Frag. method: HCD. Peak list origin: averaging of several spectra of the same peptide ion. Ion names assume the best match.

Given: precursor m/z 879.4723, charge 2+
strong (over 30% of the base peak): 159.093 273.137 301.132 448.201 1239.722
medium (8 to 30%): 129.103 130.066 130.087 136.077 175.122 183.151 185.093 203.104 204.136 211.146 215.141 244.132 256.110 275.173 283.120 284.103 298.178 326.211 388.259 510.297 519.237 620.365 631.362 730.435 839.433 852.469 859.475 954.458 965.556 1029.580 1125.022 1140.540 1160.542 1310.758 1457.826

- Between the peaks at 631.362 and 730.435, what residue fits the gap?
  The step is 99.073; valine (V) has residue mass 99.068 and matches it.

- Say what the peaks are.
  204.136 (y2 +GK), 275.173 (y3 +A), 388.259 (y4 +L), 631.362 (y6 +GW), 730.435 (y7 +V), 859.475 (y8 +E), 1029.580 (y10 +GI), 1239.722 (y12 +PL), 620.365 (y12^2), 1310.758 (y13 +A), 1457.826 (y14 +F), 301.132 (b2 +NW), 448.201 (b3 +F), 519.237 (b4 +A), 129.103 (y1-H2O), 130.087 (y1-NH3), 283.120 (b2-H2O), 284.103 (b2-NH3), 273.137 (a2), 183.151 (internal PL-CO), 211.146 (internal PL), 510.297 (internal PLGIE), 159.093 (imm. W)

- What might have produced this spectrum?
  NWFAPLGIEVGWLAGK [0.99]

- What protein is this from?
  ATP-dependent DNA helicase RecG (recG, P24230), residues 339 to 354.

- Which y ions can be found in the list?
  y2, y3, y4, y6, y7, y8, y10, y12, y13 and y14.

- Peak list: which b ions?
  b2, b3 and b4.

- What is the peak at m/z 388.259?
  The peak at m/z 388.259 is y4: the last 4 residues (LAGK), charge 1+.